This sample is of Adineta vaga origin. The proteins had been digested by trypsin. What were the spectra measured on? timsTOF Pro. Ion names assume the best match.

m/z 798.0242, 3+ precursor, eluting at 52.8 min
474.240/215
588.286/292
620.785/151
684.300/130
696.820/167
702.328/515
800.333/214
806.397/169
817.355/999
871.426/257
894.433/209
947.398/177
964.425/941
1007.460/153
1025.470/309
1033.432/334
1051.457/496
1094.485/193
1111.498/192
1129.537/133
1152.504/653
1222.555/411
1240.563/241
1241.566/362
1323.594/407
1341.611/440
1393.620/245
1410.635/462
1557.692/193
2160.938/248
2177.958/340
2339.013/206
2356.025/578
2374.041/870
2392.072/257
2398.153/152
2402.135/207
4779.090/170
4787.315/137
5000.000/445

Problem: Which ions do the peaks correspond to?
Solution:
474.240: y4
588.286: y5 +N
702.328: y6 +N
817.355: y7 +D
964.425: y8 +F
1051.457: y9 +S
1152.504: y10 +T
684.300: y12++ +SQ
2177.958: y19
894.433: b8
1025.470: b9 +M
1240.563: b11 +SQ
620.785: b11++
1341.611: b12 +T
2160.938: b19
800.333: y7-NH3
947.398: y8-NH3
1007.460: b9-H2O
1094.485: b10-H2O
1222.555: b11-H2O
1323.594: b12-H2O
1410.635: b13-H2O
1557.692: b14-H2O
2392.072: precursor
1241.566: b11 13C

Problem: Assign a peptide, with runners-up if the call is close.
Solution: DVNDIHLSMSQTSFDNNNQGR
Probability: 99%

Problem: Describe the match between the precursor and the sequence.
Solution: -0.1 ppm, based on a calculated m/z of 798.0243.

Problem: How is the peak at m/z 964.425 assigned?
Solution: m/z 964.425: y8, the last 8 residues (FDNNNQGR), charge 1+.